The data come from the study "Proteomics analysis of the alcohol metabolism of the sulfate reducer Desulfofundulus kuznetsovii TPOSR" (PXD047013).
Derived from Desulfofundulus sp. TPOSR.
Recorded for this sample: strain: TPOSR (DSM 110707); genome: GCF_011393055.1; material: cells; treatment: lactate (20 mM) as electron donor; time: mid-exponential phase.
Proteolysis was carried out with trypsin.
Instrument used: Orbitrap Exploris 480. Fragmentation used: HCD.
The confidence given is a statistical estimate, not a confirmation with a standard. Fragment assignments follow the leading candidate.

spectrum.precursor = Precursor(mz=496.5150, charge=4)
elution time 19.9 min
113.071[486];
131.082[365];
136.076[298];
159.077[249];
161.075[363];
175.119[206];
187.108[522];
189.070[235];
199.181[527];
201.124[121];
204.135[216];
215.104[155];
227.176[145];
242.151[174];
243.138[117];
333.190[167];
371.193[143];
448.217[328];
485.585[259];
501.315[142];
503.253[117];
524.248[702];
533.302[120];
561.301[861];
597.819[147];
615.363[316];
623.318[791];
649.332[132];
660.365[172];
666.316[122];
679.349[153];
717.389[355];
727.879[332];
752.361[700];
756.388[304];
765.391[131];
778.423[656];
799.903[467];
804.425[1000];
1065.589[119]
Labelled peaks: 199.18 [a2]; 187.11 [y2-NH3]; 799.90 [y15++]; 727.88 [y13++]; 756.39 [y14++]; 136.08 [imm(Y)]; 485.59 [y13+++]; 204.14 [y2]; 679.35 [y12++]; 597.82 [y11++]; 227.18 [b2]; 533.30 [y10++]; 1065.59 [y10]; 503.25 [y5]
Peptide: ILSASGPYEGHLVRPSDGK
ID confidence: very strong
Alternatives: -
Modified residues: none; Elemental formula: C87H139N25O28; Mass error: +4.4 ppm; Explained intensity: 29%; Backbone bonds with an ion: 9 of 18; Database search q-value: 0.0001; Protein: 4Fe-4S dicluster domain-containing protein (SAMN02745219_03545, A0A1M6MWH4); Location: 223-241; Order not fixed by the main ion series: S3-A4, G10-R14, P15-D17, G18-K19
Further peaks fit a co-eluting peptide: AGLEVGYER (2+, m/z 497.25): 175.12 [y1]; 242.15 [b3]; 371.19 [b4]; 524.25 [y4]; 623.32 [y5]; 752.36 [y6]